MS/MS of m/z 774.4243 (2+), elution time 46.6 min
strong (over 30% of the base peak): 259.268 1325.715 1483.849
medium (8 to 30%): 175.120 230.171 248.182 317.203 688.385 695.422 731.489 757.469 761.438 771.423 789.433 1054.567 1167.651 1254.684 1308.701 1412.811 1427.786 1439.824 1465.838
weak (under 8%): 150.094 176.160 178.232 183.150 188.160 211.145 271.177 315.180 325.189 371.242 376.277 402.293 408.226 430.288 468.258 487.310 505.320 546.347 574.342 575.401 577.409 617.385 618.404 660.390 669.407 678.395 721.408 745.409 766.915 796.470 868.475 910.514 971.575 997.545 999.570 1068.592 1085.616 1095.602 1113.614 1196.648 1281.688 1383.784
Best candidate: [TMT6plex]-SLGSNTPINM[Oxidation]IR, high, 99%
Elemental formula: C62[13C]4H115N18[15N]O21S; Calculated mass: 1546.8340 Da; Share of listed intensity explained: 33%; Taxon: Bacillus subtilis; Measured neutral mass: 1546.834 Da; Order taken from the database: P7-I8, M10-I11
Ions assigned:
b(6) 789.43
cleaved tag 230.17
b(5) 688.39
y(10)-CH4SO 1054.57
b(1) 317.20
y(11)-CH4SO 1167.65
y(1) 175.12
b(6)-H2O 771.42
y(6)-CH4SO 695.42
a(6) 761.44
b(2) 430.29
b(8) 999.57
b(9) 1113.61
b(4) 574.34
b(3) 487.31
a(8) 971.58
a(2) 402.29
y(9)-CH4SO 997.55
a(5) 660.39
y(7)-CH4SO 796.47
a(9) 1085.62
y(2)-NH3 271.18
b(10)-CH4SO 1196.65
a(4) 546.35
y(8)-CH4SO 910.51
b(7)-H2O 868.48
y(3)-CH4SO 371.24
b(9)-H2O 1095.60

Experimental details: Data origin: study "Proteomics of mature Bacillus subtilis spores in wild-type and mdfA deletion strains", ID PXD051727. Taxonomy: Bacillus subtilis PY79. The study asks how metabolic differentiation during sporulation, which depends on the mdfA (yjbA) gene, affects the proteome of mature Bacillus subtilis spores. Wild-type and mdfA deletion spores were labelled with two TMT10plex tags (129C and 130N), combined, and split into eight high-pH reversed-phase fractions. Conditions of this sample: strain: PY79; material: mature spores; extract: high pH reversed-phase peptide fraction; fraction: 8. Proteins were digested with trypsin. Instrument for these spectra: Orbitrap Fusion.